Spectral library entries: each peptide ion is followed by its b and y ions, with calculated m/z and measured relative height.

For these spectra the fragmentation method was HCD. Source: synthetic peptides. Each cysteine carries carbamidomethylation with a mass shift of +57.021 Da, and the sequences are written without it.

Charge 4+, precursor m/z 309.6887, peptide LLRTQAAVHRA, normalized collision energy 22
624.358:7 <y6>
553.320:15 <y5>
505.286:2 <y9++>
482.283:31 <y4>
383.215:42 <y3>
374.888:100 <y10+++>
337.193:19 <y9+++>
312.682:6 <y6++>
277.164:8 <y5++>
246.156:4 <y2>
241.645:9 <y4++>
192.111:9 <y3++>

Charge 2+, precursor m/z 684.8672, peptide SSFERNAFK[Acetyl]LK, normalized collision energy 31
1222.621:49 <b10>
1109.537:100 <b9>
1047.595:4 <y8>
939.432:62 <b8>
918.552:4 <y7>
792.363:22 <b7>
762.451:8 <y6>
721.326:7 <b6>
648.408:6 <y5>
641.351:6 <y10++>
611.814:2 <b10++>
607.283:8 <b5>
597.835:11 <y9++>
577.371:11 <y4>
555.272:20 <b9++>
470.220:1 <b8++>
459.780:16 <y7++>
430.302:21 <y3>
322.140:1 <b3>
260.197:52 <y2>
175.071:4 <b2>
147.113:54 <y1>

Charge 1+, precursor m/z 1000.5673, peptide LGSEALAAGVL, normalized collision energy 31
869.473:22 <b10>
770.404:54 <b9>
713.383:27 <b8>
642.346:69 <b7>
571.309:44 <b6>
458.225:100 <b5>
387.187:14 <b4>
258.145:12 <b3>

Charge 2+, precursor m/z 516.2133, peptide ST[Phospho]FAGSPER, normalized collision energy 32
763.373:25 <y7>
616.305:100 <y6>
545.268:76 <y5>
488.246:12 <y4>
416.122:2 <b3>
401.214:20 <y3>
382.190:1 <y7++>
269.053:5 <b2>
175.119:10 <y1>

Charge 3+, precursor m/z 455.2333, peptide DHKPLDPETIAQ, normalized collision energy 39
1033.495:6 <b9>
932.447:4 <b8>
803.405:2 <b7>
706.352:27 <b6>
591.325:10 <b5>
517.251:14 <b9++>
478.241:2 <b4>
466.727:16 <b8++>
402.206:9 <b7++>
381.188:19 <b3>
353.680:8 <b6++>
253.093:62 <b2>
218.114:28 <y2>
147.076:100 <y1>

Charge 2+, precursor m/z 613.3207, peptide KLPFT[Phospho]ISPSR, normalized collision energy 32
1097.539:4 <y9>
984.455:40 <y8>
740.334:5 <y6>
559.320:25 <y5>
549.273:8 <y9++>
492.731:100 <y8++>
446.236:35 <y4>
359.204:12 <y3>
339.239:2 <b3>
242.186:20 <b2>
175.119:8 <y1>

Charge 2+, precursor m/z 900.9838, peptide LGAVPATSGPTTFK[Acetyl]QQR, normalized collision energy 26
1460.749:48 <y13>
1363.696:3 <y12>
1292.659:8 <y11>
1191.612:11 <y10>
1104.580:12 <y9>
1047.558:9 <y8>
849.458:2 <y6>
780.412:6 <y14++>
754.409:1 <b9>
748.410:3 <y5>
730.878:100 <y13++>
697.388:2 <b8>
646.833:3 <y11++>
610.356:2 <b7>
601.342:2 <y4>
509.308:1 <b6>
431.236:2 <y3>
341.218:8 <b4>
242.150:21 <b3>
175.119:1 <y1>
171.113:2 <b2>

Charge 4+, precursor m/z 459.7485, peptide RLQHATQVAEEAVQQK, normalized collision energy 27
1005.559:1 <b9>
934.522:3 <b8>
902.458:2 <y8>
835.453:5 <b7>
831.421:15 <y7>
707.395:5 <b6>
702.378:19 <y6>
667.844:8 <b12++>
632.326:27 <b11++>
606.347:4 <b5>
573.336:30 <y5>
567.804:38 <b10++>
535.310:4 <b4>
503.283:44 <b9++>
502.298:30 <y4>
467.764:72 <b8++>
418.230:100 <b7++>
403.230:16 <y3>
398.251:2 <b3>
354.201:6 <b6++>
335.858:1 <b9+++>
303.677:3 <b5++>
287.171:3 <y5++>
279.156:1 <b7+++>
275.171:8 <y2>
268.159:1 <b4++>
251.653:4 <y4++>
147.113:3 <y1>

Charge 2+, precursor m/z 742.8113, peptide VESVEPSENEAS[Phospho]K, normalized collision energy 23
1256.504:28 <y11>
1171.511:1 <b11>
1169.472:8 <y10>
1100.474:1 <b10>
1070.404:22 <y9>
941.361:100 <y8>
857.389:1 <b8>
757.276:1 <y6>
693.277:6 <y12++>
628.756:13 <y11++>
628.234:3 <y5>
544.261:32 <b5>
535.706:3 <y9++>
471.184:2 <y8++>
415.219:8 <b4>
385.148:1 <y3>
316.150:22 <b3>
229.118:30 <b2>
147.113:1 <y1>

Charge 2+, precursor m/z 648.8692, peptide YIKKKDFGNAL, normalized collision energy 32
1094.599:15 <b9>
1020.584:100 <y9>
980.556:8 <b8>
892.489:55 <y8>
776.466:12 <b6>
764.394:29 <y7>
661.440:6 <b5>
583.322:94 <b10++>
567.338:19 <y10++>
547.803:52 <b9++>
510.795:50 <y9++>
490.782:6 <b8++>
277.155:29 <b2>
203.139:23 <y2>
132.102:10 <y1>

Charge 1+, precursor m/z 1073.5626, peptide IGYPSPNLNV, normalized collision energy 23
960.479:5 <y9>
956.484:18 <b9>
903.457:26 <y8>
842.441:27 <b8>
740.394:100 <y7>
729.357:8 <b7>
643.341:3 <y6>
615.314:1 <b6>
556.309:51 <y5>
518.261:2 <b5>
431.229:1 <b4>

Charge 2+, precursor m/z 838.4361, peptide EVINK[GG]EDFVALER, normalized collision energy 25
1501.753:4 <b12>
1447.754:10 <y11>
1372.711:3 <b11>
1334.670:41 <y10>
1259.627:4 <b10>
1220.627:32 <y9>
1188.589:8 <b9>
1089.521:4 <b8>
978.489:79 <y8>
942.453:7 <b7>
849.446:43 <y7>
827.426:8 <b6>
773.915:5 <y12++>
734.420:24 <y6>
724.381:100 <y11++>
698.383:13 <b5>
667.839:89 <y10++>
610.817:22 <y9++>
587.351:19 <y5>
488.283:46 <y4>
456.245:6 <b4>
417.246:21 <y3>
342.202:9 <b3>
304.162:18 <y2>
229.118:23 <b2>
175.119:13 <y1>